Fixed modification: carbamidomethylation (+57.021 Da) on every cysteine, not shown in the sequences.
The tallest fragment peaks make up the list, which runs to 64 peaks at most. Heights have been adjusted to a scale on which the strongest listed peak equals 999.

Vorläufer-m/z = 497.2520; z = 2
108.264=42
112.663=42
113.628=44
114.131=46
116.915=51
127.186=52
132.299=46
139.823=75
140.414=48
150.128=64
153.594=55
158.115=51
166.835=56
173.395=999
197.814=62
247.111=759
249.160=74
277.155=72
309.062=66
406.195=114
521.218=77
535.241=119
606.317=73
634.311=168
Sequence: IYEVEIPM
Match confidence: probable
Mods: none
Cleavages seen: 4 of 7
Organism: Ferrimicrobium acidiphilum
Observed mass: 992.489 Da
Order taken from the database: I1-Y2, V4-E5, P7-M8
Matched peaks:
  247.11 y2
  249.16 a2
  277.16 b2
  406.20 b3
  606.32 a5
  634.31 b5

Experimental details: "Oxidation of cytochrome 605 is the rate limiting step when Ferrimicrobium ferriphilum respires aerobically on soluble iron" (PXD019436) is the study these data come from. Material from Ferrimicrobium acidiphilum DSM 19497 was analysed. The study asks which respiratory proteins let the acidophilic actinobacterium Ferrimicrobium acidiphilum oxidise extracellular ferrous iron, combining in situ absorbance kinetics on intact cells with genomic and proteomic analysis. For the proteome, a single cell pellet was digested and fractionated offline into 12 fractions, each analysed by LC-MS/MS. The sample: run type: fraction series; strain: DSM 19497; material: cells; fraction: basic reverse phase fraction 08. Digest: trypsin. Instrument = Orbitrap Fusion; fragmentation = HCD.